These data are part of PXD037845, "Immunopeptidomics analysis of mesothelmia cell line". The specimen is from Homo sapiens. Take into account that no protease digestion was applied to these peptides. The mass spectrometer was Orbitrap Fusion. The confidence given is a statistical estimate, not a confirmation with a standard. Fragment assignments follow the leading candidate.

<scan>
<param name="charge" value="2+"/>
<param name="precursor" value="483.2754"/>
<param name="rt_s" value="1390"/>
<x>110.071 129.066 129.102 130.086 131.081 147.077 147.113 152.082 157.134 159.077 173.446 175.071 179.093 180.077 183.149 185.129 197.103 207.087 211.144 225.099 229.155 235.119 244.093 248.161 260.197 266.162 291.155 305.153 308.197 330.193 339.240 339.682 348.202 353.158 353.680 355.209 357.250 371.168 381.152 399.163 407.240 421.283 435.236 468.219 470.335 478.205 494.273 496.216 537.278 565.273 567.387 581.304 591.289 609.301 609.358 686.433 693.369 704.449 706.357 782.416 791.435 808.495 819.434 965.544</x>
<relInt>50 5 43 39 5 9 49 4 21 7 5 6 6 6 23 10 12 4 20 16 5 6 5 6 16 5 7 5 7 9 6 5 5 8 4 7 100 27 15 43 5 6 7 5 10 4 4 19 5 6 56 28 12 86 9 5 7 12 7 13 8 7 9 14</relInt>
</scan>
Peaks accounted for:
| m/z | ion |
|---|---|
| 147.11 | y1 +K |
| 260.20 | y2 +L |
| 357.25 | y3 +P |
| 470.34 | y4 +L |
| 567.39 | y5 +P |
| 704.45 | y6 +H |
| 175.07 | b2 +SS |
| 399.16 | b4 +SH |
| 496.22 | b5 +P |
| 609.30 | b6 +L |
| 305.15 | b6++ |
| 706.36 | b7 +P |
| 353.68 | b7++ |
| 819.43 | b8 +L |
| 129.10 | y1-H2O |
| 130.09 | y1-NH3 |
| 339.24 | y3-H2O |
| 244.09 | b3-H2O |
| 381.15 | b4-H2O |
| 478.21 | b5-H2O |
| 591.29 | b6-H2O |
| 147.08 | a2 |
| 371.17 | a4 |
| 468.22 | a5 |
| 581.30 | a6 |
| 965.54 | parent |
| 183.15 | int. PL-CO |
| 197.10 | int. SH-CO |
| 207.09 | int. SH-H2O |
| 211.14 | int. PL |
| 225.10 | int. SH |
| 235.12 | int. HP |
| 308.20 | int. PLP |
| 348.20 | int. HPL |
| 421.28 | int. PLPL |
| 435.24 | int. SHPL |
| 110.07 | imm. H |
Candidate: SSSHPLPLK
Match confidence: 0.99
Mods: none; Formula: C43H72N12O13; Monoisotopic mass: 964.5342 Da; Precursor mass error: +2.1 ppm; Source protein: Ubiquitin carboxyl-terminal hydrolase 38 (USP38, Q8NB14)